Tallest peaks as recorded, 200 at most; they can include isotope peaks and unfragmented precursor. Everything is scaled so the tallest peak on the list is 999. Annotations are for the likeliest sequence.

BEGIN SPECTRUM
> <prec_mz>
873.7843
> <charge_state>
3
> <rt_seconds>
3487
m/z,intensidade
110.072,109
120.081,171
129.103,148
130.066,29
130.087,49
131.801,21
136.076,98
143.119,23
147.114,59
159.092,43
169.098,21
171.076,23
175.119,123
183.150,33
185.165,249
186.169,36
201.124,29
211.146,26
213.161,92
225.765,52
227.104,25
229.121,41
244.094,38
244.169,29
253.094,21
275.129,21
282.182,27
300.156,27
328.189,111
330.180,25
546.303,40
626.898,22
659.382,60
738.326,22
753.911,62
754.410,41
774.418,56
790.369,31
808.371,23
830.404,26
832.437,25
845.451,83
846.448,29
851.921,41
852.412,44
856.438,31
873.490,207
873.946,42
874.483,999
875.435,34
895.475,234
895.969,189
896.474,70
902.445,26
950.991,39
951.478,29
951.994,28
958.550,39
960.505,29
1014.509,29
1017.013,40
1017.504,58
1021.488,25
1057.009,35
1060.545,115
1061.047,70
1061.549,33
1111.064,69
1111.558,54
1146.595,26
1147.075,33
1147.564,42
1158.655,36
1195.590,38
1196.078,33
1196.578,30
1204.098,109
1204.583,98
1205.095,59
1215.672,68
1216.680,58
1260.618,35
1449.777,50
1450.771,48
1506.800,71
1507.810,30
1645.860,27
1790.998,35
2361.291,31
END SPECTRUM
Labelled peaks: 175.119 = y1, 546.303 = y5, 659.382 = y6, 774.418 = y7, 845.451 = y8, 958.550 = y9, 1158.655 = y11, 1215.672 = y12, 1449.777 = y14, 1506.800 = y15, 753.911 = y15++, 895.475 = y17++, 1017.013 = y19++, 1060.545 = y20++, 1111.064 = y21++, 1146.595 = y22++, 1204.098 = y23++, 1260.618 = y24++, 213.161 = b2, 328.189 = b3, 830.404 = b8, 330.180 = y3-NH3, 950.991 = y18-H2O++, 951.478 = y18-NH3++, 1195.590 = y23-NH3++, 185.165 = a2, 201.124 = SL internal, 227.104 = EP internal, 229.121 = LD internal, 244.094 = NE internal, 300.156 = LDA internal, 110.072 = imm(H), 159.092 = imm(W), 186.169 = a2 iso1, 754.410 = y15++ iso1, 846.448 = y8 iso1, 895.969 = y17++ iso1, 896.474 = y17++ iso2, 1061.047 = y20++ iso1, 1061.549 = y20++ iso2, 1111.558 = y21++ iso1, 1216.680 = y12 iso1, 1450.771 = y14 iso1, 1507.810 = y15 iso1
Top hit: VLDATSNEPWGPHGSLLADIAQATR
P(correct): 90%
Competing matches: nothing close
PTMs: none; Molecular formula: C114H179N33O38; Calculated monoisotopic mass: 2618.3089 Da; Explained intensity: 49%; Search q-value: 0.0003; Measured neutral mass: 2618.331 Da

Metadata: Proteins were proteolysed with trypsin. Fragmentation: HCD.